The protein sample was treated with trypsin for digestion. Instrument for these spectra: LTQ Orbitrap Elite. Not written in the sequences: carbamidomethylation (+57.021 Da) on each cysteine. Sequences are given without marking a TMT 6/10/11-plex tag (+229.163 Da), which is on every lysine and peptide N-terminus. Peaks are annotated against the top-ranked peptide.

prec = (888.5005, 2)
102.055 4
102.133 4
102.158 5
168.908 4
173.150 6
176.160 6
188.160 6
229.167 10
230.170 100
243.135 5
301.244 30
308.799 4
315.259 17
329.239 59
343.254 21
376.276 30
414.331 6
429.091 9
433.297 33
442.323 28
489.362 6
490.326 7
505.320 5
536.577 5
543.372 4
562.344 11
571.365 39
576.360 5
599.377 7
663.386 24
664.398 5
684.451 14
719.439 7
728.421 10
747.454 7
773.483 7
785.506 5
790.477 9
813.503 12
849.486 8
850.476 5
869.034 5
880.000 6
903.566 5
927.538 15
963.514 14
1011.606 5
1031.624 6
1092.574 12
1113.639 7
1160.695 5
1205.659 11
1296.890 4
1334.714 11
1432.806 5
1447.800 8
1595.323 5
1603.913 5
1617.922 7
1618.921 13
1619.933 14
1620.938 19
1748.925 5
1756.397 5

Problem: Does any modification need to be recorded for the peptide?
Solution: None to report.

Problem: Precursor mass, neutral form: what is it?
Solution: 1774.986 Da, the result of (m/z minus 1.00728) times 2.

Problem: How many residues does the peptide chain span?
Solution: Residue count: 11.

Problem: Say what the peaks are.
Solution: Imm-E = 102.055 | tag ion = 230.170 | internal IE = 243.135 | a1 = 301.244 | b1 = 329.239 | y1 = 376.276 | a2 = 414.331 | y2 = 433.297 | b2 = 442.323 | a3 = 543.372 | y3 = 562.344 | b3 = 571.365 | y4 = 663.386 | b4 = 684.451 | b5 = 813.503 | parent-NH3++ = 880.000 | b6 = 927.538 | y6 = 963.514 | y7 = 1092.574 | y8 = 1205.659

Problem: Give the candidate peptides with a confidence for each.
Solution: {"VIELENWTEGK": "confident"}